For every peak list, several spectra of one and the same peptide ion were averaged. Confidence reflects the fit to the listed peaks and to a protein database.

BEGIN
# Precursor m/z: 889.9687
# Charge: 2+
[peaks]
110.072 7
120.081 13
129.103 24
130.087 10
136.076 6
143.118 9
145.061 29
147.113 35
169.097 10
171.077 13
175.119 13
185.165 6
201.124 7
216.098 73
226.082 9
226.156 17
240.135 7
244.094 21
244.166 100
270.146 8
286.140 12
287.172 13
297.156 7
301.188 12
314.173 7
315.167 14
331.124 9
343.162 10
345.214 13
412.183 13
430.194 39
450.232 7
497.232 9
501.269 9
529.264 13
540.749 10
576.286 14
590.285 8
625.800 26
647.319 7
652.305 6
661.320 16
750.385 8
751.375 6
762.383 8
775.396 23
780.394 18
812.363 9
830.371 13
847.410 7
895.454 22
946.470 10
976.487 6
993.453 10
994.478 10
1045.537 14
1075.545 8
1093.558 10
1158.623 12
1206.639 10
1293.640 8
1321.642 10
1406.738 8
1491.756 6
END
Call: SGAVDVIVVDSVAALTPK with a potassium ion in place of a proton (+37.956 Da) (unlocalised)
Estimated confidence: 0.99
Could also be: n/a
Organism: Escherichia coli
Matched peaks: y1-H2O = 129.103, y1-NH3 = 130.087, b2 = 145.061, y1 = 147.113, b3 = 216.098, y2-H2O = 226.156, y2 = 244.166, int AVD = 286.140, a4 = 287.172, b4-H2O = 297.156, int VDV = 314.173, b4 = 315.167, int GAVD = 343.162, y3 = 345.214, b5-H2O = 412.183, b5 = 430.194, a6 = 501.269, b6 = 529.264, a14 = 1293.640, b14 = 1321.642

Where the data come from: Species: Escherichia coli. Fragmentation type: HCD.